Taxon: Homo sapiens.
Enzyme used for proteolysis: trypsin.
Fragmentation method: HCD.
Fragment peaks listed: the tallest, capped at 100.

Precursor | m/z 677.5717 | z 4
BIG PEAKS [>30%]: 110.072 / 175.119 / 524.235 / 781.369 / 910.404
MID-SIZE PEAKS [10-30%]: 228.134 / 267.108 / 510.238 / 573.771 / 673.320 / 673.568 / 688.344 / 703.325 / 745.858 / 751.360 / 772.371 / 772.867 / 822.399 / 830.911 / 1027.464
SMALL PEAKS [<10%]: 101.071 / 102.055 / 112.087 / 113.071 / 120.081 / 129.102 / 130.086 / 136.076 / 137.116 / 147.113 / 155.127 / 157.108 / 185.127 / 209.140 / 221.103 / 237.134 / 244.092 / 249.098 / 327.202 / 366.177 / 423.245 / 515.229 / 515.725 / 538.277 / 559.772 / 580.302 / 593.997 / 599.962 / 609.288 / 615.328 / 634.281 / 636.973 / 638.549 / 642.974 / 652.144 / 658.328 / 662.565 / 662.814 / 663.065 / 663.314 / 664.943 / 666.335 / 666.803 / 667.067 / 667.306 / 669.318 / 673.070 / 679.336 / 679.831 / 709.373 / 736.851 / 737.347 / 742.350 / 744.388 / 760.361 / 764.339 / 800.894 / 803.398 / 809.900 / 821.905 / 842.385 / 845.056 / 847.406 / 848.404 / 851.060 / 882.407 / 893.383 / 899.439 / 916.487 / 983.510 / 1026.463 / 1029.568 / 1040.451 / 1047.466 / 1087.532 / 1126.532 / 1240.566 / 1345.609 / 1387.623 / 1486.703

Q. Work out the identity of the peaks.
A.
101.071	imm Q
102.055	imm E
110.072	imm H
112.087	imm R-NH3
120.081	imm F
157.108	y1-H2O
175.119	y1
209.140	internal HV-CO
237.134	internal HV
244.092	internal QD
249.098	internal EH-H2O
267.108	internal EH
366.177	internal EHV
423.245	y6++
515.229	b8-H2O++
515.725	b8-NH3++
524.235	b8++
538.277	b4
573.771	b9++
580.302	y9++
599.962	y15+++
609.288	b10++
638.549	y21++++
642.974	y16+++
666.335	b5
666.803	b11++
667.306	b11++ M+1
673.070	p-H2O++++
673.320	p-NH3++++
673.568	p-NH3++++ M+1
679.336	y11-H2O++
679.831	y11-NH3++
688.344	y11++
736.851	y12-H2O++
737.347	y12-NH3++
745.858	y12++
764.339	b6-NH3
772.371	y13-H2O++
772.867	y13-NH3++
781.369	b6
821.905	y14-H2O++
822.399	y14-NH3++
830.911	y14++
845.056	b21+++
851.060	y21+++
882.407	a7
893.383	b7-NH3
899.439	y15++
910.404	b7
1047.466	b8

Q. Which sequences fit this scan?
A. RSFFQDEHVADSENAENRPFRR
How sure: almost certain